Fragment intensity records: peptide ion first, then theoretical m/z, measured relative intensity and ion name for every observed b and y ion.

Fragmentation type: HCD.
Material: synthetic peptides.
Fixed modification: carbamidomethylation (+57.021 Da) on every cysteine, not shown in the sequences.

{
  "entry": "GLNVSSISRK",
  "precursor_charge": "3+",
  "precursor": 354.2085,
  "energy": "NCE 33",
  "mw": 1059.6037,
  "mz_values": [147.11,171.11,195.63,252.17,285.16,295.68,303.21,339.20,388.73,390.25,445.76,503.33,590.36,677.39,776.46],
  "intensity_values": [7,11,1,2,3,5,3,9,2,29,2,17,34,100,3],
  "annotation": ["y1","b2","y3++","y4++","b3","y5++","y2","y6++","y7++","y3","y8++","y4","y5","y6","y7"]
}

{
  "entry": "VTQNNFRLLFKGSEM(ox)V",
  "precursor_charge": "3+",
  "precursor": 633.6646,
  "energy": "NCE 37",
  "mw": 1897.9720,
  "mz_values": [118.09,201.12,265.12,394.16,430.72,481.20,538.22,617.34,666.31,671.86,728.88,785.91,813.38,817.94,849.94,860.44,891.45,900.46,926.47,973.52,1039.55,1086.61,1361.77],
  "intensity_values": [19,100,52,8,2,3,7,4,18,5,7,22,16,28,13,10,6,15,7,3,3,4,3],
  "annotation": ["y1","b2","y2","y3","b7++","y4","y5","b10++","y6","y11++","y12++","y13++","y7","b14++","y14++","b7","b15++","y15++","y8","b8","y9","b9","b11"]
}

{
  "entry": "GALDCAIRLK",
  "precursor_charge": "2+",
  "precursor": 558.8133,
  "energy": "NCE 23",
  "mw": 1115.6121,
  "mz_values": [129.07,147.11,242.15,260.20,357.18,380.73,416.30,429.22,438.24,494.78,530.30,600.42,760.45,857.43,875.48,970.51,988.56],
  "intensity_values": [6,100,9,17,15,10,20,14,23,50,27,16,38,24,32,19,14],
  "annotation": ["b2","y1","b3","y2","b4","y6++","y3","b8++","y7++","y8++","y9++","y5","y6","b8","y7","b9","y8"]
}

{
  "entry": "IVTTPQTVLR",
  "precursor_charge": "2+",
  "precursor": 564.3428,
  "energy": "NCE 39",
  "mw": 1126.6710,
  "mz_values": [175.12,213.16,288.20,308.69,314.21,357.22,387.27,407.74,488.32,616.38,713.43,814.48,915.53,1014.59],
  "intensity_values": [12,27,4,1,4,18,4,1,14,11,79,15,100,10],
  "annotation": ["y1","b2","y2","y5++","b3","y6++","y3","y7++","y4","y5","y6","y7","y8","y9"]
}

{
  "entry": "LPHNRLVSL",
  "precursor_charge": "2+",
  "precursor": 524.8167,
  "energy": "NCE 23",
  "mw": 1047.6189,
  "mz_values": [110.07,132.10,211.14,219.13,318.20,348.20,366.22,415.75,419.75,459.27,462.25,468.27,587.39,618.35,701.43,731.43,830.50,838.49,935.54],
  "intensity_values": [1,1,3,7,1,2,2,18,100,8,1,33,1,1,5,2,4,10,1],
  "annotation": ["Imm-H","y1","b2","y2","y3","b3","b6++","b7++","y7++","b8++","b4","y8++","y5","b5","y6","b6","b7","y7","y8"]
}

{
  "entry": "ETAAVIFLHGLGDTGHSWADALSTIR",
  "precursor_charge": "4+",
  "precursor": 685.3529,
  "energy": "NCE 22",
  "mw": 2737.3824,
  "mz_values": [175.12,231.10,238.65,288.20,295.19,302.13,373.17,388.22,389.25,472.24,472.24,476.28,560.29,585.32,589.37,631.98,657.33,662.85,669.67,707.86,718.70,756.39,765.37,775.43,789.41,793.88,813.09,836.77,846.47,850.42,870.45,878.93,947.46,1075.52,1119.58],
  "intensity_values": [1,6,1,1,1,2,2,1,2,2,2,9,1,1,2,3,1,1,6,3,38,100,1,1,49,5,15,21,1,1,1,2,1,1,1],
  "annotation": ["y1","b2","y4++","y2","y5++","b3","b4","y7++","y3","b5","y13+++","y4","y10++","b6","y5","y18+++","y12++","b13++","y19+++","y13++","y20+++","y21+++","y14++","y7","y22+++","y15++","y23+++","y24+++","y8","y16++","y25+++","y17++","y18++","b21++","y10"]
}